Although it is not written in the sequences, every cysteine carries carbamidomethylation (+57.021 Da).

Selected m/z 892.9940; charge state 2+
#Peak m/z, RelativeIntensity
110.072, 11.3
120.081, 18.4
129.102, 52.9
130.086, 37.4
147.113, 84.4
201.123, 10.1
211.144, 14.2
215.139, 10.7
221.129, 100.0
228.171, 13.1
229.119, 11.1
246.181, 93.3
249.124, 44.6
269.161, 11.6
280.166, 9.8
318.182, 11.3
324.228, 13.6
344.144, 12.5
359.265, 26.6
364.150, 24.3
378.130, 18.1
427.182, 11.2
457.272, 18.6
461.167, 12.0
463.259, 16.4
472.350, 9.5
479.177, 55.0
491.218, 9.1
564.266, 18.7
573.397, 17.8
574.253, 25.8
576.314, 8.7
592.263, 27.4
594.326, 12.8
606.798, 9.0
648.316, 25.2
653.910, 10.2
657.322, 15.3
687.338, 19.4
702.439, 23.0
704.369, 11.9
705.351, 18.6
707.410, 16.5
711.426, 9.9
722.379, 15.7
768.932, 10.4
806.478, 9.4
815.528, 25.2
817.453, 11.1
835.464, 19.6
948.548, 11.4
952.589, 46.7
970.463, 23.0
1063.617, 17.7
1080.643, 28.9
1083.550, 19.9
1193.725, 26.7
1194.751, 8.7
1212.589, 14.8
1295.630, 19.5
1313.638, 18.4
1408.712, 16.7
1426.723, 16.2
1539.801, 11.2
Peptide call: TFDDLLQHIETLIVK, confident
Intensity explained: 83%; Backbone bonds with an ion: 13 of 14; Source protein: Asparagine--tRNA ligase, cytoplasmic (DED81, P38707); Taxon: Saccharomyces cerevisiae
Peak assignments:
147.113: y1
246.181: y2
359.265: y3
472.350: y4
573.397: y5
702.439: y6
815.528: y7
952.589: y8
1080.643: y9
1193.725: y10
653.910: y11²⁺
711.426: y12²⁺
768.932: y13²⁺
249.124: b2
364.150: b3
479.177: b4
592.263: b5
705.351: b6
970.463: b8
1083.550: b9
1212.589: b10
606.798: b10²⁺
1313.638: b11
657.322: b11²⁺
1426.723: b12
1539.801: b13
129.102: y1-H2O
130.086: y1-NH3
228.171: y2-H2O
1063.617: y9-NH3
461.167: b4-H2O
574.253: b5-H2O
687.338: b6-H2O
1295.630: b11-H2O
648.316: b11-H2O²⁺
1408.712: b12-H2O
221.129: a2
564.266: a5
201.123: int DL-CO
215.139: int TL
229.119: int DL
344.144: int DDL
378.130: int FDD
110.072: Imm-H
120.081: Imm-F

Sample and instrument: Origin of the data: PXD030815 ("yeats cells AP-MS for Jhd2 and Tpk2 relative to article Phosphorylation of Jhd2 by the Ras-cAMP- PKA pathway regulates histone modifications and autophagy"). The sample under study is from Saccharomyces cerevisiae. Sample details: material: affinity-purified protein complexes from cell lysate; medium: YPD rich medium; time: grown to OD600 1.0; extract: anti-FLAG or IgG bead affinity purification, on-bead trypsin digest. Enzyme: trypsin. Setup: Q Exactive HF, HCD.